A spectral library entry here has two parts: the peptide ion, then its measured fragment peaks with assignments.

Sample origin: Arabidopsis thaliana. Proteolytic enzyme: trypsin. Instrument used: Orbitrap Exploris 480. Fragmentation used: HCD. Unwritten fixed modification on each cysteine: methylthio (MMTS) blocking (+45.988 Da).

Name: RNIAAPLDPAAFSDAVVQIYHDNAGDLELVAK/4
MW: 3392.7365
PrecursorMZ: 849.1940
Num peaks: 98
120.081 29 F immonium
124.793 3
126.335 2
129.103 10 y1-H2O
133.066 5
136.076 6 Y immonium
141.103 10 internal AP-CO
147.114 6 y1
169.098 14 internal AP
171.113 3 internal AV
172.484 4
175.121 3
177.556 3
183.150 4
185.093 4
203.999 3
218.151 12 y2
220.945 3
227.280 3
227.296 41
240.135 14 internal AAP
274.104 5 internal SDA
276.787 3
286.141 3 internal DAV
312.186 3 b6++
317.220 6 y3
326.172 21 internal PLD
327.205 3 internal VVQ
331.236 4
338.307 3
355.163 6 internal DPAA
373.172 4 internal SDAV
385.211 3 internal DAVV
388.208 3
397.209 3 internal APLD
426.243 7 b8++
430.304 5 y4
455.273 7 b4
474.240 4 internal PAAFS
474.768 36 b9++
498.317 3 a5
501.205 5
510.287 8 b10++
523.946 3
526.311 49 b5
545.804 5 b11++
546.308 11
570.543 4
590.252 7
591.357 4
593.369 3
639.750 3
660.301 3
672.429 4 y6
675.345 5
703.335 6
708.455 7 a7
736.448 15 b7
747.364 4
755.888 3 b15++
767.430 6
779.497 5
785.443 76
804.387 7
831.436 16
834.922 4 y15-NH3++
835.429 6 y15-NH3++ isotope
843.432 4 y15++
851.476 100 b8
890.400 4
892.969 11 y16++
893.463 14 y16++ isotope
936.947 4
942.496 13 y17++
978.019 5 y18++
978.524 8 y18++ isotope
1019.565 8 b10
1027.028 4 y19-NH3++
1035.540 8 y19++
1036.033 13 y19++ isotope
1062.606 3 a11
1079.050 21 y20++
1090.604 20 b11
1104.083 4
1115.040 4
1144.594 8 y11
1152.580 15 y21++
1180.089 4
1188.103 13 y22++
1224.124 5
1252.983 3
1272.646 4
1273.641 5
1281.650 10 y12
1444.720 12 y13
1559.813 4
1676.793 3
2513.628 4
Chance of being right: 0.99

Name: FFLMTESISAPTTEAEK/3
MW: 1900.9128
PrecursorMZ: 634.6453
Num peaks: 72
120.081 56 F immonium
120.086 5
129.102 30 y1-H2O
131.082 9
136.076 9
144.579 4
147.113 14 y1
154.086 4
157.098 7
162.383 4
173.129 11
175.119 5
183.113 6
195.088 9
199.109 9 internal PT
204.839 5
221.093 4
227.299 47
231.098 7 internal TE
232.141 11
267.150 36 a2
270.146 6 internal APT
282.147 5
295.145 37 b2
300.120 4 internal TES-H2O
315.647 5
318.129 5 internal TES
342.157 12
347.193 12 y3
388.196 45 y7++
404.189 9
408.229 19 b3
414.706 5 y8-H2O++
429.200 6 internal PTTE
435.202 5
441.250 6
458.229 5 y4-H2O
461.228 4
476.239 7 y4
477.250 8
482.225 6
489.225 8
498.273 8
500.236 12 internal PTTEA
507.231 4
524.970 4
544.242 4
557.260 4
577.286 18 y5
613.268 4
617.322 4
629.279 8 internal PTTEAE
630.284 12
678.333 23 y6
709.332 4
739.359 4
744.361 5
751.350 6 b6-H2O
754.591 5
775.385 100 y7
775.468 7
779.279 5
820.372 6
828.401 4 a7
838.383 7 b7-H2O
846.424 14 y8
856.395 8 b7
878.352 4
915.450 6 y9-H2O
933.457 38 y9
939.879 4
1807.069 4
Chance of being right: 0.99

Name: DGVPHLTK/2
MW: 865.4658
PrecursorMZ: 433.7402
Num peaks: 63
120.081 3
122.953 2
127.050 2
129.103 29 y1-H2O
130.086 10 y1-NH3
133.061 1
136.076 4
145.061 7 a2
147.113 18 y1
157.097 2 internal GV
160.364 2
166.054 2
166.062 9
171.077 2
173.056 21 b2
173.130 2
175.119 7
187.144 2
189.087 2
207.125 5 internal PH-CO
216.135 2
217.109 2
226.119 6
227.104 3
227.289 18
227.305 9
235.120 62 internal PH
236.085 1
244.130 11 a3
246.183 3
247.120 5
248.161 8 y2
249.657 3 y4++
251.151 8 internal HL
254.078 2
271.121 2
272.125 7 b3
298.183 29 y5++
318.059 3
343.235 3 y3-H2O
348.203 17 internal PHL
352.198 3 internal HLT
361.245 20 y3
373.208 2
380.193 7
431.241 5
449.252 13 internal PHLT
467.263 5
477.246 3
480.294 3 y4-H2O
487.266 2
488.169 2
498.304 14 y4
508.290 2
577.347 13 y5-H2O
595.358 100 y5
600.265 2
619.324 3 b6
667.290 3
677.361 4
694.432 2 y6
702.358 2 b7-H2O
715.290 3
Chance of being right: 0.99